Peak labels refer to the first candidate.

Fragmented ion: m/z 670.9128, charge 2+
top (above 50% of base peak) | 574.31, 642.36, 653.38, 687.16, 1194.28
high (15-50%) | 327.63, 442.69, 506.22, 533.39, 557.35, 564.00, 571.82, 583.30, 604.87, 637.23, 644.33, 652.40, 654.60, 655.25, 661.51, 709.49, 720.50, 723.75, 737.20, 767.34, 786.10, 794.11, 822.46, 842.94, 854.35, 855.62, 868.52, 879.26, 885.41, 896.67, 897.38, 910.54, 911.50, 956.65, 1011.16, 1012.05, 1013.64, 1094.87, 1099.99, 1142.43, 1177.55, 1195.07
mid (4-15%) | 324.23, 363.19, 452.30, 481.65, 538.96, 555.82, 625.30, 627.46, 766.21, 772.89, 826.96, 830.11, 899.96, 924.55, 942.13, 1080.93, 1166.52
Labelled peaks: 574.31 is y5, 687.16 is y6, 786.10 is y7, 1013.64 is y9, 1142.43 is y10, 571.82 is y10++, 767.34 is b7, 854.35 is b8, 1177.55 is b11-NH3, 661.51 is precursor-H2O++
Match: VVELNVLSQVIK
Confidence in the match: almost certain
Elemental formula: C61H109N15O18; Theoretical neutral mass: 1339.8075 Da; Cleavages seen: 6 of 11; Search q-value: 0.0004; Source protein: Cell fate regulator YaaT (PSP1 superfamily) (C8U37_11617, A0A2T5IFQ9); Species: Trichococcus patagoniensis

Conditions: Organism(s): Trichococcus patagoniensis. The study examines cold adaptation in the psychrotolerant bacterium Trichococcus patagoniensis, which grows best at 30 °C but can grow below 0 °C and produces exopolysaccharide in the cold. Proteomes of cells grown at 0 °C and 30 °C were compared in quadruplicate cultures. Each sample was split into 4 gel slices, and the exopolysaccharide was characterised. The sample: strain: DSM 18806T; material: cells; treatment: growth at 30 °C; extract: French press lysate, in-gel tryptic digest; fraction: gel slice c. Peptides were produced with trypsin as the protease. These are CID spectra acquired on LTQ Orbitrap. The fragment scans are low resolution (about ±0.5 m/z).